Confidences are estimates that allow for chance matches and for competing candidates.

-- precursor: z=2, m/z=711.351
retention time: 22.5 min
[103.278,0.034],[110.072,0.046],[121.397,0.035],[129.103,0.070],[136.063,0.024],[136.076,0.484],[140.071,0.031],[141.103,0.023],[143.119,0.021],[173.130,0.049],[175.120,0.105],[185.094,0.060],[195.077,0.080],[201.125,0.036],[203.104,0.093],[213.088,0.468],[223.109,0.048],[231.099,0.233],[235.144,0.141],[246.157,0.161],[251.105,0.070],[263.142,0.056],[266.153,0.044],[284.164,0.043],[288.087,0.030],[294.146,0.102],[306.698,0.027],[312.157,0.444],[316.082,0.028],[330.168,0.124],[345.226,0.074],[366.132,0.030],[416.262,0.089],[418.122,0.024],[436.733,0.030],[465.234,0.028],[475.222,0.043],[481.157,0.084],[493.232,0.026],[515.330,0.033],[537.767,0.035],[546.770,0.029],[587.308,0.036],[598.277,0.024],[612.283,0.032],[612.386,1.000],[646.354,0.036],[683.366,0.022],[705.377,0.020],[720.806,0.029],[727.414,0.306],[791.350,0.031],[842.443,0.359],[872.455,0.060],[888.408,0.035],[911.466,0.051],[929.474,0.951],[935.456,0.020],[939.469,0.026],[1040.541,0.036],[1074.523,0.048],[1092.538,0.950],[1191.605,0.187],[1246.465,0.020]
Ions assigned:
  175.12 y1
  246.16 y2
  345.23 y3
  416.26 y4
  515.33 y5
  612.39 y6
  306.70 y6²⁺
  727.41 y7
  842.44 y8
  929.47 y9
  1092.54 y10
  546.77 y10²⁺
  1191.61 y11
  231.10 b2
  330.17 b3
  493.23 b4
  911.47 y9-H2O
  1074.52 y10-H2O
  537.77 y10-H2O²⁺
  213.09 b2-H2O
  312.16 b3-H2O
  475.22 b4-H2O
  203.10 a2
  465.23 a4
  173.13 internal TV-CO
  201.13 internal TV
  223.11 internal YS-CO
  235.14 internal VY-CO
  251.11 internal YS
  263.14 internal VY
  366.13 internal YSD
  481.16 internal YSDD
  136.08 Imm-Y
Best candidate: ETVYSDDPVAVAR, confident, 99%
Modified residues: none
Theoretical neutral mass: 1420.6834 Da
Matched intensity: 86%
Measured neutral mass: 1420.687 Da
Order taken from the database: E1-T2

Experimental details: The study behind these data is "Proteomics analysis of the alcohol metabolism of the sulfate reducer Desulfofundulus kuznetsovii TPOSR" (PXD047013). The sample analysed here came from Desulfofundulus sp. TPOSR. Recorded for this sample: strain: TPOSR (DSM 110707); genome: GCF_011393055.1; material: cells; treatment: lactate (20 mM) as electron donor; time: mid-exponential phase. Enzymatic digestion was performed using trypsin. Note that the data were acquired on Orbitrap Exploris 480 with HCD fragmentation.